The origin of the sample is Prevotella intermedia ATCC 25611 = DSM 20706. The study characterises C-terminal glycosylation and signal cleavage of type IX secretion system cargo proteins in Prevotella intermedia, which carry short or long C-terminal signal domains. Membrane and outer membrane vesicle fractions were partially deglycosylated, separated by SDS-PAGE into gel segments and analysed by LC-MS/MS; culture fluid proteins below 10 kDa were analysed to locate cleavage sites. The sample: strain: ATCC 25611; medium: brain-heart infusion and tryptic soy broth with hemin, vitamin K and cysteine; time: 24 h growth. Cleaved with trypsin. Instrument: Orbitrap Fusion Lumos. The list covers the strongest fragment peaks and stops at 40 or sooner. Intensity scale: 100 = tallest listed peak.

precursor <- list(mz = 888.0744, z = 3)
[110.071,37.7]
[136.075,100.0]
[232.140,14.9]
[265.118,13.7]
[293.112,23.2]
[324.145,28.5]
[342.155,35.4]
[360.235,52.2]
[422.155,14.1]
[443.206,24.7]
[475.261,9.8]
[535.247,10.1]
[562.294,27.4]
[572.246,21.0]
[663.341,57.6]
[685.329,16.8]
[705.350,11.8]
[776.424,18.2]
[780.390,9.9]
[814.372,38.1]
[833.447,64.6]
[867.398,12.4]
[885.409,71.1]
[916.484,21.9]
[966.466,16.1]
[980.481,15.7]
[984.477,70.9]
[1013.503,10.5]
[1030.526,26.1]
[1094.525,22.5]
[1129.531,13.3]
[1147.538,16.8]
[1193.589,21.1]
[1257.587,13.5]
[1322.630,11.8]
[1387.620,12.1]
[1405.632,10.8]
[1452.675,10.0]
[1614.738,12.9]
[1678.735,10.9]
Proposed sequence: GFHTELEAVYEEYNM(ox)GLTSDGRK
Posterior probability: 0.99
Also possible: -
Formula: C115H172N30O41S | Matched intensity: 93% | Backbone bonds with an ion: 17 of 22 | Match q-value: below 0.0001 | Order taken from the database: G1-H3, G21-K23
Fragment annotation: 360.24 (y3 +GRK), 475.26 (y4 +D), 562.29 (y5 +S), 663.34 (y6 +T), 776.42 (y7 +L), 833.45 (y8 +G), 980.48 (y9 +M(ox)), 1094.53 (y10 +N), 1257.59 (y11 +Y), 1678.74 (y14 +YEE), 342.16 (b3 +GFH), 443.21 (b4 +T), 572.25 (b5 +E), 685.33 (b6 +L), 814.37 (b7 +E), 885.41 (b8 +A), 984.48 (b9 +V), 1147.54 (b10 +Y), 1405.63 (b12 +EE), 916.48 (y9-CH4SO), 1030.53 (y10-CH4SO), 1193.59 (y11-CH4SO), 1322.63 (y12-CH4SO), 1614.74 (y14-CH4SO), 324.15 (b3-H2O), 867.40 (b8-H2O), 966.47 (b9-H2O), 1129.53 (b10-H2O), 1387.62 (b12-H2O), 265.12 (YE-CO internal), 293.11 (YE internal), 422.16 (YEE internal), 110.07 (immonium H), 136.08 (immonium Y)